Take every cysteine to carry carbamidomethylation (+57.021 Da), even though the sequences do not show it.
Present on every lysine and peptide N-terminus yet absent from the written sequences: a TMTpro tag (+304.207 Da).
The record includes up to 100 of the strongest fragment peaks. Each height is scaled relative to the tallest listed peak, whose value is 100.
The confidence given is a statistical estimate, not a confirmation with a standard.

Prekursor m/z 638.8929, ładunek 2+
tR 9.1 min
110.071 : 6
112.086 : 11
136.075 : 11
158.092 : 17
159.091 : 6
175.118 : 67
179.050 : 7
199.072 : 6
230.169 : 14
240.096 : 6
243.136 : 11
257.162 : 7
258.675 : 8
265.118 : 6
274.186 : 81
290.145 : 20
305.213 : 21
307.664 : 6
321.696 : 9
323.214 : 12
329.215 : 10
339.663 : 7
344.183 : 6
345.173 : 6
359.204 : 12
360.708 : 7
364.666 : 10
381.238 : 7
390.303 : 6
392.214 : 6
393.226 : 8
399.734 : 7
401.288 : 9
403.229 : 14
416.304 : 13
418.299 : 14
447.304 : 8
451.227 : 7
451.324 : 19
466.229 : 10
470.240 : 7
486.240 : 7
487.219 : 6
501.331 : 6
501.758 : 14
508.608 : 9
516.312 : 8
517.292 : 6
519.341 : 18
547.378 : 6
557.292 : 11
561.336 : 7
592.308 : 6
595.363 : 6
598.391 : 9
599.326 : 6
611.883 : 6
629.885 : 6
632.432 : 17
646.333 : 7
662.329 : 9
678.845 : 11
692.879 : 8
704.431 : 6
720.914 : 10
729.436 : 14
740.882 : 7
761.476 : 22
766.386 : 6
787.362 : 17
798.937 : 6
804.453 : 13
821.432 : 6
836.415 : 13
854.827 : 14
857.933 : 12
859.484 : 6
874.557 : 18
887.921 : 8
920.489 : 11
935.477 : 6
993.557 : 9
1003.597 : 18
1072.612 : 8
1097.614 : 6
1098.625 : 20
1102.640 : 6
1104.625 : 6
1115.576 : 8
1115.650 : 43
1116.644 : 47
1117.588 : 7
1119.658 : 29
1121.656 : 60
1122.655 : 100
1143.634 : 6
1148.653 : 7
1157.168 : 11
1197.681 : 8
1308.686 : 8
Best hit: LTIELEVR
Match probability: 99%
Other candidates: none
PTMs: only the fixed ones; Molecular formula: C51[13C]7H102N12[15N]2O17; Monoisotopic mass: 1275.7723 Da; Precursor mass error: -0.8 ppm; Cleavages seen: 7 of 7; Taxon: Homo sapiens; Order not shown by the fragments: none
Matched peaks:
112.09	imm R-NH3
158.09	y1-NH3+
175.12	y1+
257.16	y2-NH3+
274.19	y2+
305.21	whole tag
344.18	internal-TIE
390.30	a1+
403.23	y3+
418.30	b1+
501.33	b2-H2O+
516.31	y4+
519.34	b2+
629.89	p-H2O++
632.43	b3+
761.48	b4+
859.48	y7+
874.56	b5+
1003.60	b6+

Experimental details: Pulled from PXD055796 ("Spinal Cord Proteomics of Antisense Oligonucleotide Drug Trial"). Source organism: Homo sapiens. The sample: run type: fraction series; material: spinal cord tissue; extract: high-pH reversed-phase peptide fraction; fraction: 86. Proteolysis: trypsin. Measured on Orbitrap Astral (HCD).